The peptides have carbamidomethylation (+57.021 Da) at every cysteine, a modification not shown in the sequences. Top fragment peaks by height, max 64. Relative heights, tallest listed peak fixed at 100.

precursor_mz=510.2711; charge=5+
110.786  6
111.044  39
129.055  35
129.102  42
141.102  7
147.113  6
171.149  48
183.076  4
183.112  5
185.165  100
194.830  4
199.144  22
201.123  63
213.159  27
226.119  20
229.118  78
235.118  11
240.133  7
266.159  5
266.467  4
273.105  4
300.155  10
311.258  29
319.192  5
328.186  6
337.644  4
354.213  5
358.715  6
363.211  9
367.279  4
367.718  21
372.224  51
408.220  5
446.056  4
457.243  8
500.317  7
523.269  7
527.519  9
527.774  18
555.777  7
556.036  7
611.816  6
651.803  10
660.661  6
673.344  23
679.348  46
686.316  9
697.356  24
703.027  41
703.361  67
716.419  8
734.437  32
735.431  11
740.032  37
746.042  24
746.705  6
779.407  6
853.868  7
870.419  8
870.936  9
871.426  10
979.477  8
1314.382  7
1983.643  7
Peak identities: 147.11: y1 | 372.22: y3 | 500.32: y4 | 319.19: y5^2 | 734.44: y6 | 367.72: y6^2 | 611.82: y10^2 | 870.42: y14^2 | 679.35: y17^3 | 703.03: y18^3 | 746.04: y19^3 | 213.16: b2 | 129.10: y1-18 | 354.21: y3-18 | 185.17: a2 | 240.13: int. APA | 300.16: int. VEA | 328.19: int. VVE | 363.21: int. PHK | 686.32: int. PAKEME | 703.36: y18^3 isotope
Rank 1: IVVEAPAKEMEKVEEMPHKPQK
Estimated confidence: 99%
Modifications: none | Molecular formula: C112H187N29O34S2 | Calculated monoisotopic mass: 2546.3237 Da | Precursor mass error: -1.8 ppm | Share of listed intensity explained: 45% | Protein's organism: Homo sapiens | Residues whose order the peaks leave open: I1-V2, P6-K8, E9-K12, V13-M16, P20-Q21

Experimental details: The sample is from Homo sapiens. Protease: trypsin. These are HCD spectra.